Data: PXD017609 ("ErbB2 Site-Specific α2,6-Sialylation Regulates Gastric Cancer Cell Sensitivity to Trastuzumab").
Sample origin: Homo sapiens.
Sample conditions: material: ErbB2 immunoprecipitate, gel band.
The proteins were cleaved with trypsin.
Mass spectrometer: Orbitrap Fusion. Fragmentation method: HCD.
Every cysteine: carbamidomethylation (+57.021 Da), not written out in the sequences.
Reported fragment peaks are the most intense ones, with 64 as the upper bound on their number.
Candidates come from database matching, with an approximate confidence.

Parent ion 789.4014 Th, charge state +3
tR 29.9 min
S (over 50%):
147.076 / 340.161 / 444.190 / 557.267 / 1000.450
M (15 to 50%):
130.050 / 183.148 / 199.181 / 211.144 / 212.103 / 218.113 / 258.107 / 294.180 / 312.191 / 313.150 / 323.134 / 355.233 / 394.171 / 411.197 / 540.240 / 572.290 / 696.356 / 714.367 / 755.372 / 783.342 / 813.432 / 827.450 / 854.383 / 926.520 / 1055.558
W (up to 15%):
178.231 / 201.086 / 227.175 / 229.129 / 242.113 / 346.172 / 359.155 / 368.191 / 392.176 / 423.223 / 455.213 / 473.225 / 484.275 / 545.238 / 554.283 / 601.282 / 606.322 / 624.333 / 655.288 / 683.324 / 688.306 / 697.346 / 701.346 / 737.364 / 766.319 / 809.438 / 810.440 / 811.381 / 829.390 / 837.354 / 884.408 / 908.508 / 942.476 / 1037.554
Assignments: y1 = 147.076, y2 = 218.113, y3 = 346.172, y5 = 557.267, y6 = 688.306, y10 = 1000.450, b2 = 227.175, b3 = 355.233, b4 = 484.275, b6 = 714.367, b7 = 827.450, b8 = 926.520, b9 = 1055.558, y1-NH3 = 130.050, y2-NH3 = 201.086, y5-NH3 = 540.240, b6-H2O = 696.356, b6-NH3 = 697.346, b7-H2O = 809.438, b8-H2O = 908.508, b9-H2O = 1037.554, a2 = 199.181, internal PL-CO = 183.148, internal PL = 211.144, internal PN = 212.103, internal PSG = 242.113, internal QE = 258.107, internal PLT-H2O = 294.180, internal PLT = 312.191, internal PSGA = 313.150, internal PNQ = 340.161, internal QET = 359.155, internal PNQA = 411.197, internal PSGAM = 444.190, internal ETEL = 473.225, b7-H2O isotope = 810.440
Sequence: LLQETELVEPLTPSGAMPNQAQ
P(correct): 99%
Formula: C102H168N26O36S
Theoretical neutral mass: 2365.1835 Da
Error: -0.5 ppm
Explained intensity: 75%
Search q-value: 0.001
Species: Homo sapiens
Observed mass: 2365.182 Da
Cleavage: one end was not made by the enzyme